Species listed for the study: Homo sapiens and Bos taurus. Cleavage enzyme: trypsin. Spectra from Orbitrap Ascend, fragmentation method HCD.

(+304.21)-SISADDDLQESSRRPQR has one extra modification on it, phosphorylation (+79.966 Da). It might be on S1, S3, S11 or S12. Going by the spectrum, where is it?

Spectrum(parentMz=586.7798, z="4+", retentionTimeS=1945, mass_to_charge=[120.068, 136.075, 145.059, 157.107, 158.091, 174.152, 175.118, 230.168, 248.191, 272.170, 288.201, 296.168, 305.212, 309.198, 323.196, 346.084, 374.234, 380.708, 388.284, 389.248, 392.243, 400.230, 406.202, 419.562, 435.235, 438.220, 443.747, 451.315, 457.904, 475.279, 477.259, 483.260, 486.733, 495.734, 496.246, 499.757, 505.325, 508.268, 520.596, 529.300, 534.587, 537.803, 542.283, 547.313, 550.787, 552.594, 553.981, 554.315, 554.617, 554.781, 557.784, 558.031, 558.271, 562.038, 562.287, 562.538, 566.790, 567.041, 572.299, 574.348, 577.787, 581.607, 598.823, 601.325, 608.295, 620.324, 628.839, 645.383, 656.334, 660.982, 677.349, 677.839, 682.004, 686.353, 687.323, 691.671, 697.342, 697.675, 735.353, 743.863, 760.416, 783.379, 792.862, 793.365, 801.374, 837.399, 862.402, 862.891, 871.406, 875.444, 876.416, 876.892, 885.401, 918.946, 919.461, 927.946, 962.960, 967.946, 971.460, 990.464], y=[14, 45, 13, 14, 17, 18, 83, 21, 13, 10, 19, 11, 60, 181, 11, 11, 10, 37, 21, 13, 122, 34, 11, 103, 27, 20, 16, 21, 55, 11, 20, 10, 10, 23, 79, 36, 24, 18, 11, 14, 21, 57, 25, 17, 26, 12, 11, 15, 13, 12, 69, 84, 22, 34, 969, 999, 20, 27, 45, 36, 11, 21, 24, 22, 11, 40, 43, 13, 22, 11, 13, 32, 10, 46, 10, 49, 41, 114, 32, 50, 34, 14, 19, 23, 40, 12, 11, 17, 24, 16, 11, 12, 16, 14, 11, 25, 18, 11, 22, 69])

The signal assigned to b1 at 392.243 and b2 at 505.325 is compatible with S3 and not with S1. Modification at S3 explains y10^3 at 419.562, y11^3 at 457.904 and y12^3 at 496.246; modification at S11 does not. The site that agrees with y10^3 at 419.562, y11^3 at 457.904 and y12^3 at 496.246 is S3 and not S12. With the modification at S3, the peptide reads (+304.21)-SIS(+79.97)ADDDLQESSRRPQR.

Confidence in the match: almost certain
Peak labels: [(175.118, "y1"), (400.230, "y3"), (443.747, "y7^2"), (296.168, "y7^3"), (508.268, "y8^2"), (572.299, "y9^2"), (628.839, "y10^2"), (419.562, "y10^3"), (686.353, "y11^2"), (457.904, "y11^3"), (743.863, "y12^2"), (496.246, "y12^3"), (801.374, "y13^2"), (534.587, "y13^3"), (558.271, "y14^3"), (392.243, "b1"), (505.325, "b2"), (157.107, "y1-H2O"), (158.091, "y1-NH3"), (435.235, "y7-NH3^2"), (499.757, "y8-NH3^2"), (620.324, "y10-NH3^2"), (677.349, "y11-H2O^2"), (677.839, "y11-NH3^2"), (735.353, "y12-NH3^2"), (792.862, "y13-NH3^2"), (871.406, "y15-H3PO4^2"), (927.946, "y16-H3PO4^2"), (574.348, "b3-H3PO4"), (645.383, "b4-H3PO4"), (760.416, "b5-H3PO4"), (875.444, "b6-H3PO4"), (990.464, "b7-H3PO4"), (562.287, "prec-H3PO4^4"), (346.084, "int(DDD)"), (305.212, "whole tag"), (562.538, "prec-H3PO4^4 M+1"), (793.365, "y13-NH3^2 M+1")]